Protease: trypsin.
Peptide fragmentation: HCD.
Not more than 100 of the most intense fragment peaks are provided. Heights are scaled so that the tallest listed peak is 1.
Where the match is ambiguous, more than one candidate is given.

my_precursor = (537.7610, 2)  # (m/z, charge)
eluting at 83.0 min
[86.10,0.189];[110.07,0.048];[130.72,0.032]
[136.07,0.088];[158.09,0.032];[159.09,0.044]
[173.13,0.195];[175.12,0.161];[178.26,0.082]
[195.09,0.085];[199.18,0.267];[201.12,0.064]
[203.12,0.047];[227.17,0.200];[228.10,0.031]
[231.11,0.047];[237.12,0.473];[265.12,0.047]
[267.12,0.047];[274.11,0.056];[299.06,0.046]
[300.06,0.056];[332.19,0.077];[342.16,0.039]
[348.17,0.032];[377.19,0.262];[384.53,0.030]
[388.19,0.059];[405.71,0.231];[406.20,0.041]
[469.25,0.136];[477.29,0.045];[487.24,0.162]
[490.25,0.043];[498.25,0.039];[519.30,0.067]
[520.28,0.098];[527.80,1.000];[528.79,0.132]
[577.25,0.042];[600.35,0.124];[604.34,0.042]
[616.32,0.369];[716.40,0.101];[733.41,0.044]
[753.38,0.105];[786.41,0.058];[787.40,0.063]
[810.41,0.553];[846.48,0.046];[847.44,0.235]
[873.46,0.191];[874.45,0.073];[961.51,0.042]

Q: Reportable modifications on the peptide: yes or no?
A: No modification to report.

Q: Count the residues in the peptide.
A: Its length is 8 residues.

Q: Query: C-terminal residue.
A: Arginine (R).

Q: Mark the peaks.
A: 110.07 -> imm H | 136.07 -> imm Y | 158.09 -> y1-NH3 | 175.12 -> y1 | 237.12 -> a2 | 265.12 -> b2 | 377.19 -> y5²⁺ | 405.71 -> y6²⁺ | 469.25 -> y3 | 487.24 -> y7²⁺ | 616.32 -> y4 | 753.38 -> y5 | 810.41 -> y6

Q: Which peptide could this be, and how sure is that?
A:
#1 TYGHFFFR [0.99]

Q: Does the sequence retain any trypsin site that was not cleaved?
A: Zero.